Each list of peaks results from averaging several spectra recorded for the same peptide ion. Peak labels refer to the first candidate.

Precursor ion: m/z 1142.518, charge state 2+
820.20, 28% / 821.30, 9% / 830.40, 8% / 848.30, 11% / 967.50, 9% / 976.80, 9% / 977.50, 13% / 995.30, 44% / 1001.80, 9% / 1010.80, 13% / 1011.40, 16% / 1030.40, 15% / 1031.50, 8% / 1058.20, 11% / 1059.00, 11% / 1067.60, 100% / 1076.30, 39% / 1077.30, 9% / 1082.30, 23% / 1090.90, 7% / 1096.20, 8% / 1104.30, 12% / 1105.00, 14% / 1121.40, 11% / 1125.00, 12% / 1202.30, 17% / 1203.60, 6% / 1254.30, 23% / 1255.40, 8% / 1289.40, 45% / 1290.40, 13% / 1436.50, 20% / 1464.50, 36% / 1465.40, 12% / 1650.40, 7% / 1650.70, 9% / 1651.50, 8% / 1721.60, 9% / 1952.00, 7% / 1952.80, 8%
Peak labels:
820.20 y8
821.30 y8 isotope
830.40 b7-H2O
848.30 b7
995.30 b8
1030.40 y10
1031.50 y10 isotope
1082.30 b9
1121.40 b10-H2O
1202.30 y12
1254.30 b11
1255.40 b11 isotope
1289.40 y13
1290.40 y13 isotope
1436.50 y14
1464.50 b13
1465.40 b13 isotope
1650.70 b14
1651.50 b14 isotope
1721.60 b15
Matches: {"TPEYDELFSGDPIWATESIGG": 0.90}
PTMs: none; Calculated monoisotopic mass: 2283.0219 Da; Backbone bonds with an ion: 7 of 20; Species: Escherichia coli; Residues the ladder does not order: T1-L7, G10-D11, P12-I13, T16-G21

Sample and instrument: The sample derives from Escherichia coli. Fragmentation was done with CID. MS2 resolution: low (0.5 m/z tolerance).